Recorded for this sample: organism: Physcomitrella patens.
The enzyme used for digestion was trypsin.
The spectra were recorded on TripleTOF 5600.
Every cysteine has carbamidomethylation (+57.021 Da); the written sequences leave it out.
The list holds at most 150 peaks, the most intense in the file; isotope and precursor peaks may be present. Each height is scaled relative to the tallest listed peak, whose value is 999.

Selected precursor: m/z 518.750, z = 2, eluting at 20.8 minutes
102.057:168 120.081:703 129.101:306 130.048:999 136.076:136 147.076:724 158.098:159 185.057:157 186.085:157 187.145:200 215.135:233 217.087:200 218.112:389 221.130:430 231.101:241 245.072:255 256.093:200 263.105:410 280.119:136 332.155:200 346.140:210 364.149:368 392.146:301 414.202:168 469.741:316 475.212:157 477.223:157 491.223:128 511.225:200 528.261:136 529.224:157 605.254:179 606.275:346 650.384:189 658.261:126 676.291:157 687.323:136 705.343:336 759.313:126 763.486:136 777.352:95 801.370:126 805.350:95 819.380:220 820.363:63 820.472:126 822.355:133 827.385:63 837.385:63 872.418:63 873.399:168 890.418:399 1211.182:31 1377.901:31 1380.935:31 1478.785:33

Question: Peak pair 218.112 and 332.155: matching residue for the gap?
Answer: The difference is 114.043, which corresponds to asparagine (N), residue mass 114.043.

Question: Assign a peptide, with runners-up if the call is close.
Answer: LTFDEVNAQ
Estimated confidence: 0.98
Could also be: n/a

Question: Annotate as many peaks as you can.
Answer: F immonium 120.081, y1-NH3 130.048, y1 147.076, int NA 186.085, a2 187.145, b2 215.135, y2 218.112, y3 332.155, int TFD-H2O 346.140, int TFD 364.149, int FDE 392.146, y4-NH3 414.202, b4 477.223, b5 606.275, y6-NH3 658.261, b6-H2O 687.323, b6 705.343, b7-H2O 801.370, b7 819.380, y7 822.355, b8-H2O 872.418, b8-NH3 873.399, b8 890.418

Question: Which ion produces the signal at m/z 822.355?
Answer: Ion: y7. m/z: 822.355. Corresponds to the last 7 residues (FDEVNAQ), charge 1+.

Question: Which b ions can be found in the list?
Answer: b2, b4, b5, b6, b7 and b8.